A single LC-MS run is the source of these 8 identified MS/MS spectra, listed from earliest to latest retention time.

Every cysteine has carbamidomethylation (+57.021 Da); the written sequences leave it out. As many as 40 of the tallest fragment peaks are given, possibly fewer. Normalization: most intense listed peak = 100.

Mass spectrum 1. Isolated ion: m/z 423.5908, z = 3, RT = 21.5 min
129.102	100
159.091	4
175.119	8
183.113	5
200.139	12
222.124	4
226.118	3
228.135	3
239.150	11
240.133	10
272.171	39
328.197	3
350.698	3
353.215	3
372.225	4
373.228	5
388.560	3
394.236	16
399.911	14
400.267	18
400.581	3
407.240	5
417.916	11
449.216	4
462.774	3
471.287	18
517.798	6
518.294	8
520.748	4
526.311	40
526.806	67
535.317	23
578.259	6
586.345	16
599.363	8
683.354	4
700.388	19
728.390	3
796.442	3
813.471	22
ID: AKQKLNWKPR, high, 99%
Mods: none
Monoisotopic mass: 1267.7513 Da
Mass error: -0.6 ppm
Protein match: GDP-mannose 4,6 dehydratase (GMDS, O60547)
Residues: 339-348
Observed mass: 1267.751 Da
Residues whose order the peaks leave open: none
Annotated peaks:
  159.09 Imm-W
  175.12 y(1)
  183.11 b(2)-NH3
  200.14 b(2)
  228.14 internal-LN
  272.17 y(2)
  328.20 b(3)
  350.70 y(5)^2
  399.91 y(9)^3
  400.27 y(3)
  407.24 y(6)^2
  417.92 precursor-NH3^3
  462.77 y(7)-NH3^2
  471.29 y(7)^2
  526.81 y(8)-NH3^2
  535.32 y(8)^2
  586.35 y(4)
  599.36 y(9)^2
  700.39 y(5)
  796.44 y(6)-NH3
  813.47 y(6)

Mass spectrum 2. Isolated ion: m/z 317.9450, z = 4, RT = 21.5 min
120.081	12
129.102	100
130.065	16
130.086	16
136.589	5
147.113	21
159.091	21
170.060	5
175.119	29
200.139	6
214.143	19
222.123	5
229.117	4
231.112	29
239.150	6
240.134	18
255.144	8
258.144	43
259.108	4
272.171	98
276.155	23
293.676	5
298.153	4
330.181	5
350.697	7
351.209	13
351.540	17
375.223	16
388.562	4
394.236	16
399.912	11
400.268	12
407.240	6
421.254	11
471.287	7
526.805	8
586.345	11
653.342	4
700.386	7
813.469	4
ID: AKQKLNWKPR, high, 99%
Mods: none
Monoisotopic mass: 1267.7513 Da
Mass error: -0.3 ppm
Protein match: GDP-mannose 4,6 dehydratase (GMDS, O60547)
Residues: 339-348
Observed mass: 1267.751 Da
Residues whose order the peaks leave open: none
Annotated peaks:
  136.59 y(2)^2
  159.09 Imm-W
  175.12 y(1)
  200.14 b(2)
  255.14 y(2)-NH3
  272.17 y(2)
  293.68 y(4)^2
  350.70 y(5)^2
  399.91 y(9)^3
  400.27 y(3)
  407.24 y(6)^2
  471.29 y(7)^2
  526.81 y(8)-NH3^2
  586.35 y(4)
  700.39 y(5)
  813.47 y(6)

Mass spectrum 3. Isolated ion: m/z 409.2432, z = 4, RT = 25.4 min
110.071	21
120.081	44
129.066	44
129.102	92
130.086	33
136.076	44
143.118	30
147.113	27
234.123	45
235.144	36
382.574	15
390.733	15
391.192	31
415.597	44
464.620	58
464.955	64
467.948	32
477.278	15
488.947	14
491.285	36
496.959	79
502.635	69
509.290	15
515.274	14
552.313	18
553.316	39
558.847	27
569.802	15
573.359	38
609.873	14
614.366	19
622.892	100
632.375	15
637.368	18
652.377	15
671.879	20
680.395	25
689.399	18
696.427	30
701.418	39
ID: GANFVTRKISRSVAK, fairly high, 90%
Mods: none
Monoisotopic mass: 1632.9424 Da
Mass error: +0.8 ppm
Protein match: GDP-mannose 4,6 dehydratase (GMDS, O60547)
Residues: 215-229
Observed mass: 1632.944 Da
Residues whose order the peaks leave open: G1-A2, T6-A14
Annotated peaks:
  120.08 Imm-F
  129.07 b(2)
  129.10 y(1)-H2O
  130.09 y(1)-NH3
  147.11 y(1)
  382.57 y(10)^3
  415.60 y(11)^3
  464.62 y(12)^3
  464.96 y(12)^3 iso1
  502.64 y(13)^3
  573.36 y(10)^2
  622.89 y(11)^2
  696.43 y(12)^2

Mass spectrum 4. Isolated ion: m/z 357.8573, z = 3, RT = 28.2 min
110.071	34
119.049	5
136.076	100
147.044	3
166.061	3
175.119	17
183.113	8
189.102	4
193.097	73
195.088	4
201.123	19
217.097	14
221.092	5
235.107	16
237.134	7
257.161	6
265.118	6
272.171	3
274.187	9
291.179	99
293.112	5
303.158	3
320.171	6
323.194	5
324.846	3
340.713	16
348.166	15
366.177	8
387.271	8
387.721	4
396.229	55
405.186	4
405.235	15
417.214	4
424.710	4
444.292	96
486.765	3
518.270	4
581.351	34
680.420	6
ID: [+42.0106]-GYEVHGIVR, high, 99%
Mods: acetylation on the N-terminus
Monoisotopic mass: 1070.5509 Da
Mass error: -0.8 ppm
Protein match: GDP-mannose 4,6 dehydratase (GMDS, O60547)
Residues: 47-55
Observed mass: 1070.550 Da
Residues whose order the peaks leave open: none
Annotated peaks:
  110.07 Imm-H
  136.08 Imm-Y
  175.12 y(1)
  195.09 internal-HG
  235.11 a(2)
  237.13 internal-VH
  257.16 y(2)-NH3
  265.12 internal-YE-CO
  274.19 y(2)
  291.18 y(5)^2
  293.11 internal-YE
  324.85 y(8)^3
  340.71 y(6)^2
  348.17 internal-EVH-H2O
  366.18 internal-EVH
  387.27 y(3)
  396.23 y(7)-H2O^2
  405.24 y(7)^2
  444.29 y(4)
  486.77 y(8)^2
  581.35 y(5)
  680.42 y(6)

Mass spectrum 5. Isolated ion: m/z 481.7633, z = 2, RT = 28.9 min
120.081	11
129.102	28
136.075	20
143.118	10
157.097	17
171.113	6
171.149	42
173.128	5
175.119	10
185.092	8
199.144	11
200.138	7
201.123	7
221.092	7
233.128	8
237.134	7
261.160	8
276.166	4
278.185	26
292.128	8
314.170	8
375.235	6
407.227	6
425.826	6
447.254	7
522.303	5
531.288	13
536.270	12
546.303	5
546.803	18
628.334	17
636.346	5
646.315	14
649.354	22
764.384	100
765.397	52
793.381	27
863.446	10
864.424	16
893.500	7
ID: [+42.0106]-RGANFVTR, fairly high, 90%
Mods: acetylation on the N-terminus
Monoisotopic mass: 961.5094 Da
Mass error: +2.8 ppm
Protein match: GDP-mannose 4,6 dehydratase (GMDS, O60547)
Residues: 214-221
Observed mass: 961.512 Da
Residues whose order the peaks leave open: R1-A3
Annotated peaks:
  120.08 Imm-F
  175.12 y(1)
  276.17 y(2)
  375.24 y(3)
  522.30 y(4)
  636.35 y(5)

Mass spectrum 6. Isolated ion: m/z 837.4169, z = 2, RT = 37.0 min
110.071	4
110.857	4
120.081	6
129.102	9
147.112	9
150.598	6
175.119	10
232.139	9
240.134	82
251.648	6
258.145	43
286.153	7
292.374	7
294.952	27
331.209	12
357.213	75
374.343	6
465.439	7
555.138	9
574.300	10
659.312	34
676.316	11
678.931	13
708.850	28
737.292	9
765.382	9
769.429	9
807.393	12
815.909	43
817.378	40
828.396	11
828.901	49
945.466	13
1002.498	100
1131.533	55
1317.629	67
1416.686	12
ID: [+43.0058]-TIVWEGKNENEVGR, high, 99%
Mods: carbamylation on the N-terminus
Monoisotopic mass: 1672.8169 Da
Mass error: +1.4 ppm
Protein match: GDP-mannose 4,6 dehydratase (GMDS, O60547)
Residues: 295-308
Observed mass: 1672.819 Da
Residues whose order the peaks leave open: N8-E9, N10-E11
Annotated peaks:
  175.12 y(1)
  232.14 y(2)
  240.13 b(2)-H2O
  258.15 b(2)
  286.15 internal-VW
  331.21 y(3)
  357.21 b(3)
  574.30 y(5)
  659.31 y(11)^2
  708.85 y(12)^2
  765.38 y(13)^2
  817.38 y(7)
  828.40 precursor-H2O^2
  828.90 precursor-NH3^2
  945.47 y(8)
  1002.50 y(9)
  1131.53 y(10)
  1317.63 y(11)
  1416.69 y(12)

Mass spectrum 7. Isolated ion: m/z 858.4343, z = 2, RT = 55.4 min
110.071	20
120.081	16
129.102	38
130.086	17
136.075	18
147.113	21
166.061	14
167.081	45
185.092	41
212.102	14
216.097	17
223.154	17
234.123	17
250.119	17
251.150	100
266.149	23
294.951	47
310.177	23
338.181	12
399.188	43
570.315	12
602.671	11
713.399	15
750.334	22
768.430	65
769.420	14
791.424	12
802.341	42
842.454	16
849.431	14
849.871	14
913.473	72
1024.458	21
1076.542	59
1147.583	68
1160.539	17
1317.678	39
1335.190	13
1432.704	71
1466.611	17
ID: PSVN[+0.9840]GLAYAEYVIYR, high, 99%
Mods: deamidation on N4
Monoisotopic mass: 1714.8566 Da
Mass error: -1.5 ppm
Protein match: Poly [ADP-ribose] polymerase tankyrase-1 (TNKS, O95271)
Residues: 1282-1296
Observed mass: 1714.854 Da
Residues whose order the peaks leave open: P1-S2, G5-L6, Y11-I13, Y14-R15
Annotated peaks:
  136.08 Imm-Y
  167.08 b(2)-H2O
  185.09 b(2)
  266.15 b(3)-H2O
  338.18 y(2)
  399.19 b(4)
  713.40 y(5)
  842.45 y(6)
  849.43 precursor-H2O^2
  913.47 y(7)
  1076.54 y(8)
  1147.58 y(9)
  1317.68 y(11)
  1432.70 y(12)

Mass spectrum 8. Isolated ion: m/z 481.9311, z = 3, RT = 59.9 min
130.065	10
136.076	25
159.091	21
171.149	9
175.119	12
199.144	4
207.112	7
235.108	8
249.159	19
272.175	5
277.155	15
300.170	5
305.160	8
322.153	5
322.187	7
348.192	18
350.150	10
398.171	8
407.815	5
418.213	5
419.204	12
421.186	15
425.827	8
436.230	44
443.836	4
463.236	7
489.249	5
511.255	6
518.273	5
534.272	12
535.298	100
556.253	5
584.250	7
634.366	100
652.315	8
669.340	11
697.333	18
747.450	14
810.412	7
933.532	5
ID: LYAYWIVVNFR, high, 99%
Mods: none
Monoisotopic mass: 1442.7711 Da
Mass error: +0.3 ppm
Protein match: GDP-mannose 4,6 dehydratase (GMDS, O60547)
Residues: 184-194
Observed mass: 1442.771 Da
Residues whose order the peaks leave open: L1-Y2
Annotated peaks:
  136.08 Imm-Y
  159.09 Imm-W
  171.15 internal-VV-CO
  175.12 y(1)
  199.14 internal-VV
  207.11 internal-YA-CO
  235.11 internal-YA
  249.16 a(2)
  272.18 internal-WI-CO
  277.16 b(2)
  300.17 internal-WI
  305.16 y(2)-NH3
  322.15 internal-YW-CO
  322.19 y(2)
  348.19 b(3)
  350.15 internal-YW
  398.17 internal-YAY
  419.20 y(3)-NH3
  421.19 internal-AYW
  436.23 y(3)
  463.24 internal-YWI
  511.26 b(4)
  518.27 y(4)-NH3
  534.27 internal-AYWI
  535.30 y(4)
  584.25 internal-YAYW
  634.37 y(5)
  669.34 a(5)
  697.33 b(5)
  747.45 y(6)
  810.41 b(6)
  933.53 y(7)

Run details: Organism of origin: Homo sapiens. Protease: trypsin. Precursors were fragmented using HCD.